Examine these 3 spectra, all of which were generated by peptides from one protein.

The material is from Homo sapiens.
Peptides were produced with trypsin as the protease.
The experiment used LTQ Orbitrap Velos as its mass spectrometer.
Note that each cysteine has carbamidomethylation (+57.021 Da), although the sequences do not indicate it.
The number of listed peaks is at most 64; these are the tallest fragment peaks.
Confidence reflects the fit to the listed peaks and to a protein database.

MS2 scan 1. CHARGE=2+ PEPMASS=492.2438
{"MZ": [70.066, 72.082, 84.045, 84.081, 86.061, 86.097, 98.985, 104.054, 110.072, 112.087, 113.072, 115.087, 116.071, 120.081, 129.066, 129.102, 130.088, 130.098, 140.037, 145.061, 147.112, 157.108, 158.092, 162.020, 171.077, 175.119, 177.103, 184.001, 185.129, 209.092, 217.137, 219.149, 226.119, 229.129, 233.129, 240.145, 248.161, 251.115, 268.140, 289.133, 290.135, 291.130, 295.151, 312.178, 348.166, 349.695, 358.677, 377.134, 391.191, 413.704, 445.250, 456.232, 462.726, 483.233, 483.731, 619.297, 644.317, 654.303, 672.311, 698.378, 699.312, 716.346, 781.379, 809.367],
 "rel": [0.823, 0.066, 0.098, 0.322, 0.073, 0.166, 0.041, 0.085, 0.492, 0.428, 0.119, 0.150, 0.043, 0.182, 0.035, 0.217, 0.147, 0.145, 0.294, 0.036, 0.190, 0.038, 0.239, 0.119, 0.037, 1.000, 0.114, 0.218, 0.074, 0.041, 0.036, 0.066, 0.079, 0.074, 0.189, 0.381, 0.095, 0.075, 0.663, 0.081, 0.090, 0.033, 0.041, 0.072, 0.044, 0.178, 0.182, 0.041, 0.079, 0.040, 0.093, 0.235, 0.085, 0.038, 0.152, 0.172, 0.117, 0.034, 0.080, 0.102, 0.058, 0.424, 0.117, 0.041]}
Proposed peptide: [Gln->pyro-Glu]-QRPYGSHR [99%]
Peaks accounted for:
70.07,immonium P
84.05,a1
110.07,immonium H
112.09,immonium R-NH3
145.06,internal GS
157.11,y1-H2O
158.09,y1-NH3
175.12,y1
240.15,a2
251.12,b2-NH3
268.14,b2
295.15,y2-NH3
312.18,y2
348.17,b3-NH3
358.68,y6(2+)
456.23,y4
483.73,precursor-NH3(2+)
619.30,y5
644.32,a6
654.30,b6-H2O
672.31,b6
716.35,y6
809.37,b7

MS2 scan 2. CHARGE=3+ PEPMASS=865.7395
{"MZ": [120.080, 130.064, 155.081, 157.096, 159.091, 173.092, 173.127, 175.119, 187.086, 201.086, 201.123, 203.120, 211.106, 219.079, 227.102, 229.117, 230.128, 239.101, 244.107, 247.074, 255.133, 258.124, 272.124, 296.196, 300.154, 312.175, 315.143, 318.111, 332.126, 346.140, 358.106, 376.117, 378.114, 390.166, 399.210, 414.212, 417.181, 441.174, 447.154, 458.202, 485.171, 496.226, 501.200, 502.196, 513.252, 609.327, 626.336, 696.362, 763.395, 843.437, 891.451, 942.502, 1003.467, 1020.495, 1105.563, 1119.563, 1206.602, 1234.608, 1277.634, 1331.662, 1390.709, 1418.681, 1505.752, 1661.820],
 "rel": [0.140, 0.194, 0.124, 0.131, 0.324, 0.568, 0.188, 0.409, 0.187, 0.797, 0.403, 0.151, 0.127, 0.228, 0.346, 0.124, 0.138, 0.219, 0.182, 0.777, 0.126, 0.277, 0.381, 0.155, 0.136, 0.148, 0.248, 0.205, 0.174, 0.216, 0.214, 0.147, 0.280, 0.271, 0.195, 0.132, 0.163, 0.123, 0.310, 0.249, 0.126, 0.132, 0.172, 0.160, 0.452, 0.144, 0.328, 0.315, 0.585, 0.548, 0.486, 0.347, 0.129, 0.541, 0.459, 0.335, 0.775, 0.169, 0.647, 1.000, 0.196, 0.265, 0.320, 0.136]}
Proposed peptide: AEMDMVAWGVDLASVEQHINSHR [99%]
Peaks accounted for:
157.10,internal GV
159.09,immonium W
173.09,a2
175.12,y1
201.09,b2
219.08,internal MD-CO
229.12,internal DL
230.13,internal AW-CO
244.11,internal WG
247.07,internal MD
258.12,internal AW
272.12,internal GVD
300.15,internal DLA
312.18,y2
315.14,internal AWG
332.13,b3
346.14,internal DMV
358.11,internal EMD-H2O
376.12,internal EMD
378.11,internal MDM
399.21,y3
414.21,internal VAWG
417.18,internal DMVA
447.15,b4
458.20,internal WGVD
496.23,y4-NH3
513.25,y4
626.34,y5
763.40,y6
891.45,y7
1003.47,y8-NH3
1020.50,y8
1119.56,y9
1206.60,y10
1277.63,y11
1390.71,y12
1505.75,y13
1661.82,y15
Another precursor seems to contribute: ISLSPEYVFSVSTFR (2+), giving b2 201.12, y6 696.36, y7 843.44, y8 942.50, y9 1105.56, y10 1234.61, y11 1331.66

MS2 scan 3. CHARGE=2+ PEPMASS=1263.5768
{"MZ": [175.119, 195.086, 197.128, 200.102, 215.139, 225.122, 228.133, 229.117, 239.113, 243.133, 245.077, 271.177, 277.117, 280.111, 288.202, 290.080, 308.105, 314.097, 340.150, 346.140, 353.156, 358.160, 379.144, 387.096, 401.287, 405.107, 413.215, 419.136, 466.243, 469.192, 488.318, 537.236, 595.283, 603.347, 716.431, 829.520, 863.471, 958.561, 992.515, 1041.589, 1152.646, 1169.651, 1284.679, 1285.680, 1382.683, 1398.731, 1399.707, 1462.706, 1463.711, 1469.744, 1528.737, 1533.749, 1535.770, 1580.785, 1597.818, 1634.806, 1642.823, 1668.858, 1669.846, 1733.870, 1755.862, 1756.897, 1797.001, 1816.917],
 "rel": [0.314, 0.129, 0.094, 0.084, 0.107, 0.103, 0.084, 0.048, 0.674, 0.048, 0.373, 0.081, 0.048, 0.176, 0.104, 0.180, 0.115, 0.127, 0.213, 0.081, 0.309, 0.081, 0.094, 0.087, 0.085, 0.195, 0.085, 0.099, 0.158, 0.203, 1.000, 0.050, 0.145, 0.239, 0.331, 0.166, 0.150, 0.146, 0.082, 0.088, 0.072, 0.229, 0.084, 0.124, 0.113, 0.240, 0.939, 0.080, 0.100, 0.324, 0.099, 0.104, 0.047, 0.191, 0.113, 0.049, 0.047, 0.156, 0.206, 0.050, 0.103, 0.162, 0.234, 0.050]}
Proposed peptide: ELDECFAQANDQM[Oxidation]EILDSLIR [99%]
Peaks accounted for:
175.12,y1
215.14,a2
225.12,b2-H2O
243.13,b2
271.18,y2-NH3
288.20,y2
340.15,b3-H2O
358.16,b3
379.14,internal CFA
387.10,internal DEC-H2O
401.29,y3
405.11,internal DEC
469.19,b4-H2O
488.32,y4
603.35,y5
716.43,y6
829.52,y7
958.56,y8
1041.59,y9-CH4SO
1169.65,y10-CH4SO
1284.68,y11-CH4SO
1285.68,y11-CH4SO iso1
1462.71,y12
1463.71,y12 iso1
1533.75,y13
1597.82,y14-CH4SO
1668.86,y15-CH4SO

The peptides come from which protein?
Desmoplakin (DSP, P15924).